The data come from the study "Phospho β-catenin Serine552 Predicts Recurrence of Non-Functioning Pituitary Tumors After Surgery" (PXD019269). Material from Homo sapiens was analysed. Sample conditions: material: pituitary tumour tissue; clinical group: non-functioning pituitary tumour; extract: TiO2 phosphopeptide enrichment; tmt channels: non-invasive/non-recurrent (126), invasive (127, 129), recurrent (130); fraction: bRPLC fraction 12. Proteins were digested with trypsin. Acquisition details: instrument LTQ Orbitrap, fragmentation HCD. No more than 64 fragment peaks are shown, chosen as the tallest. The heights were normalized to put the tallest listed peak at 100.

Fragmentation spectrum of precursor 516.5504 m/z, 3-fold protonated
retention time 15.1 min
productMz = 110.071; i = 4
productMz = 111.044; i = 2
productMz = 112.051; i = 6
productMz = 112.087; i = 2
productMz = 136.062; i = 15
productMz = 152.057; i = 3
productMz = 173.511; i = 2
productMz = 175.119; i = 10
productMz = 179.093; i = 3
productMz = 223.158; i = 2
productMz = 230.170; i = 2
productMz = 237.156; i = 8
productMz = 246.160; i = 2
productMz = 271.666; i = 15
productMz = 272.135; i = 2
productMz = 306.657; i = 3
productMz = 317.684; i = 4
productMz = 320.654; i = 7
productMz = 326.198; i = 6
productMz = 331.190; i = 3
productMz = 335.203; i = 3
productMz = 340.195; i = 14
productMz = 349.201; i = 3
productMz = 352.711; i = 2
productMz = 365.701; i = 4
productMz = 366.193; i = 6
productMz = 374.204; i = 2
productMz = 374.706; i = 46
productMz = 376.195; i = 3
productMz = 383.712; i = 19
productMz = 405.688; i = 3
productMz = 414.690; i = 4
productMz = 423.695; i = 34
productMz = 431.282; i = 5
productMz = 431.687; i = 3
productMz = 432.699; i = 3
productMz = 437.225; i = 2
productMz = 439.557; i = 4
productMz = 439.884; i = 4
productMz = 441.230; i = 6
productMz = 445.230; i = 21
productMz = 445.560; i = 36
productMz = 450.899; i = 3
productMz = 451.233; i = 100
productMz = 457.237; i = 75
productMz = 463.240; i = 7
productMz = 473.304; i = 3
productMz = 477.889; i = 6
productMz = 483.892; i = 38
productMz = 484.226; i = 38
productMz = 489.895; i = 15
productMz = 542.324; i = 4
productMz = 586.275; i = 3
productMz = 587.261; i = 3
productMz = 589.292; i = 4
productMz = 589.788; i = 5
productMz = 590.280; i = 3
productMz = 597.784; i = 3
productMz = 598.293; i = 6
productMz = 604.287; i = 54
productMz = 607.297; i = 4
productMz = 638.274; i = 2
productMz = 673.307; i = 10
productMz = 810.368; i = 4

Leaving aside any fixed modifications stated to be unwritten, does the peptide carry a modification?
Yes. Present: a TMT 6/10/11-plex tag on the N-terminus, phosphorylation on S3 and phosphorylation on S5.

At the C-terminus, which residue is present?
The residue is arginine (R).

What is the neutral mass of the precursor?
By the relation M = (m/z − 1.00728) × 3, M is 1546.629 Da.

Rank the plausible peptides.
[TMT6plex]-SRS[Phospho]HS[Phospho]PMSNR
Chance of being right: 98%
Runners-up: n/a

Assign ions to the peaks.
175.119 y1; 376.195 y3; 604.287 y5; 473.304 b2; 237.156 b2²⁺; 320.654 b3²⁺; 272.135 y2-NH3; 586.275 y5-H2O; 587.261 y5-NH3; 673.307 y6-H3PO4; 810.368 y7-H3PO4; 405.688 y7-H3PO4²⁺; 542.324 b3-H3PO4; 271.666 b3-H3PO4²⁺; 340.195 b4-H3PO4²⁺; 423.695 b5-H3PO4²⁺; 638.274 b9-H3PO4²⁺; 483.892 precursor-H3PO4³⁺; 110.071 Imm-H; 112.087 Imm-R-NH3; 230.170 tag ion; 484.226 precursor-H3PO4³⁺ M+1